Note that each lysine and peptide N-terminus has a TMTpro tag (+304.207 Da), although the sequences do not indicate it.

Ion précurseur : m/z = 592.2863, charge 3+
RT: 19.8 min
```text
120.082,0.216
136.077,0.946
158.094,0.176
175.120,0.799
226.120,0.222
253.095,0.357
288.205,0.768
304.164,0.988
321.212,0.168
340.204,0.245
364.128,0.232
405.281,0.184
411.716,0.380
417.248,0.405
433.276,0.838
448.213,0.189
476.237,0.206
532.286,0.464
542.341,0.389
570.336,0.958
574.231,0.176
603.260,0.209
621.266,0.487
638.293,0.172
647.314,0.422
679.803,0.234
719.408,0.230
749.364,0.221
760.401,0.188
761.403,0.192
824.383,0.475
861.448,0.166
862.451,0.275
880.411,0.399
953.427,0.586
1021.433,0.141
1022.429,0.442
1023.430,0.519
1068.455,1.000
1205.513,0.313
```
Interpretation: QHHDEYEDEIR [0.99]
Chemical formula: C69[13C]7H112N20[15N]2O27
Precursor error: +7.2 ppm
Share of listed intensity explained: 58%
Bonds covered: 8 of 10
Source protein: Carboxypeptidase D (Cpd, O89001)
Protein positions: 1336-1346
Precursor neutral mass: 1773.837 Da
Peaks accounted for:
* 136.08 = imm(Y)
* 158.09 = y1-NH3
* 175.12 = y1
* 253.10 = internal-HD
* 288.21 = y2
* 405.28 = a1
* 411.72 = b4²⁺
* 417.25 = y3
* 433.28 = b1
* 476.24 = b5²⁺
* 542.34 = a2
* 570.34 = b2
* 603.26 = y9²⁺
* 679.80 = b8²⁺
* 824.38 = y6
* 953.43 = y7
* 1068.46 = y8
* 1205.51 = y9

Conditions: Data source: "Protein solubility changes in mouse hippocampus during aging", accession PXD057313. Origin (species): Mus musculus. Protein digestion was performed with trypsin. Measured on Orbitrap Exploris 480 (HCD).